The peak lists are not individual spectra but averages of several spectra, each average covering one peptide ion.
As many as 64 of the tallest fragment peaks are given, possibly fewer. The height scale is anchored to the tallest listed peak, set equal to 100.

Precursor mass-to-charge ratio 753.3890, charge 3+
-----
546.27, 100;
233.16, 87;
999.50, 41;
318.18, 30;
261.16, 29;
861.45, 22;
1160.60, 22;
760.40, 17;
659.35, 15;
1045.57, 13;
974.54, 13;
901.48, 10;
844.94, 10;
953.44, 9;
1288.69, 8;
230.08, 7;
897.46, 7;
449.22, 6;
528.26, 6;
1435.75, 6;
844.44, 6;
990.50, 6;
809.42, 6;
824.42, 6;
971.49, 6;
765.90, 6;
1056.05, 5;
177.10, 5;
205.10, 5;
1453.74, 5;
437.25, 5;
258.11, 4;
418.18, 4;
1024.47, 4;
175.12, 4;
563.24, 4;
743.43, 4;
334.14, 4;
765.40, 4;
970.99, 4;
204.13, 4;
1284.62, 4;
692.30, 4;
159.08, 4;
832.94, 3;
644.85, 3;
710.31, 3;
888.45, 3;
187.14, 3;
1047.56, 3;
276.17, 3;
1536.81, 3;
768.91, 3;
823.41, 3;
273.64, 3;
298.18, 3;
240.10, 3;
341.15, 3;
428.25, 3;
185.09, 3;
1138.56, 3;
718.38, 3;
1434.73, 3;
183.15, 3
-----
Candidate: FLGFEQTFKN[Deamidated]ALTTLPMGGGK 99%
Theoretical neutral mass: 2257.1453 Da
Source protein: NADP-specific glutamate dehydrogenase (gdhA, P00370)
Position in protein: 108-128
Protein's organism: Escherichia coli
Order taken from the database: G20-K21
Peak labels:
-----
546.27, 100 (y6);
233.16, 87 (a2);
999.50, 41 (b18 2+);
318.18, 30 (b3);
261.16, 29 (b2);
861.45, 22 (y9);
1160.60, 22 (y12);
760.40, 17 (y8);
659.35, 15 (y7);
1045.57, 13 (y11);
974.54, 13 (y10);
901.48, 10 (unassigned);
844.94, 10 (unassigned);
953.44, 9 (b8-NH3);
1288.69, 8 (y13);
230.08, 7 (unassigned);
897.46, 7 (y17 2+);
449.22, 6 (y5);
528.26, 6 (unassigned);
1435.75, 6 (y14);
844.44, 6 (unassigned);
990.50, 6 (b18-H2O 2+);
809.42, 6 (unassigned);
824.42, 6 (y16-NH3 2+);
971.49, 6 (b17 2+ isotope);
765.90, 6 (unassigned);
1056.05, 5 (y20 2+);
177.10, 5 (internal GF-CO);
205.10, 5 (internal GF);
1453.74, 5 (unassigned);
437.25, 5 (unassigned);
258.11, 4 (internal EQ);
418.18, 4 (unassigned);
1024.47, 4 (unassigned);
175.12, 4 (unassigned);
563.24, 4 (unassigned);
743.43, 4 (unassigned);
334.14, 4 (internal GFE);
765.40, 4 (unassigned);
970.99, 4 (b17 2+);
204.13, 4 (y2);
1284.62, 4 (b11);
692.30, 4 (unassigned);
159.08, 4 (unassigned);
832.94, 3 (y16 2+);
644.85, 3 (y13 2+);
710.31, 3 (unassigned);
888.45, 3 (y17-H2O 2+);
187.14, 3 (unassigned);
1047.56, 3 (unassigned);
276.17, 3 (internal FK);
1536.81, 3 (y15);
768.91, 3 (y15 2+);
823.41, 3 (b7);
273.64, 3 (y6 2+);
298.18, 3 (unassigned);
240.10, 3 (internal EQ-H2O);
341.15, 3 (unassigned);
428.25, 3 (internal KN[Deamidated]AL);
185.09, 3 (unassigned);
1138.56, 3 (unassigned);
718.38, 3 (y14 2+);
1434.73, 3 (unassigned);
183.15, 3 (unassigned)
-----

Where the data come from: Origin (species): Escherichia coli. The fragmentation method was HCD.